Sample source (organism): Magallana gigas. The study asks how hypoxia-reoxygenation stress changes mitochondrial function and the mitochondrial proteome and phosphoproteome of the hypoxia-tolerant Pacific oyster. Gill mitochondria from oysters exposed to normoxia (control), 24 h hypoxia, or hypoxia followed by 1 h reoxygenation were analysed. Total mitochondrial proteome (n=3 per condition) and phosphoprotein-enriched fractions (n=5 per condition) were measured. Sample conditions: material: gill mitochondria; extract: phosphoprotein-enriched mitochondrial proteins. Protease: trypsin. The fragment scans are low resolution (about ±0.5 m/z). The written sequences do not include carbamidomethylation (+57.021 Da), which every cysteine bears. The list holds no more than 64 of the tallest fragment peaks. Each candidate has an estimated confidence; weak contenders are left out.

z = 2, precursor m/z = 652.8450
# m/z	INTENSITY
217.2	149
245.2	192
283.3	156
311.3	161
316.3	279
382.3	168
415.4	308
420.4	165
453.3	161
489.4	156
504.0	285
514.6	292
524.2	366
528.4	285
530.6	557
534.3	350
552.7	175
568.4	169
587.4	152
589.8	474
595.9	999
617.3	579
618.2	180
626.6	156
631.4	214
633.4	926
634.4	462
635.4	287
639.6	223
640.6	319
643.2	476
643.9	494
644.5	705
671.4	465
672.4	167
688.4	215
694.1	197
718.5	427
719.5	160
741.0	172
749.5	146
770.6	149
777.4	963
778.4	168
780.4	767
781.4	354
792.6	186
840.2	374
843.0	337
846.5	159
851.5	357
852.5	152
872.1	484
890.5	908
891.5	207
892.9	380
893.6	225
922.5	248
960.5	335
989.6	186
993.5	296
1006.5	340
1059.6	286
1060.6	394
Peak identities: {"a2": 217.2, "b2": 245.2, "b3": 316.3, "b4": 415.4, "y4": 489.4, "b5": 528.4, "y11(2+)": 587.4, "y6": 617.3, "y6 isotope": 618.2, "prec-H2O(2+)": 643.9, "b6": 688.4, "y7": 777.4, "y7 isotope": 778.4, "y8": 890.5, "y8 isotope": 891.5, "y9": 989.6, "y10": 1060.6}
First choice: MLAVICGANSIR - near certain, 99%
PTMs: only the fixed ones
Formula: C54H97N17O16S2
Share of listed intensity explained: 27%
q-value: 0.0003
Precursor neutral mass: 1303.675 Da
Residues the ladder does not order: G7-A8, N9-R12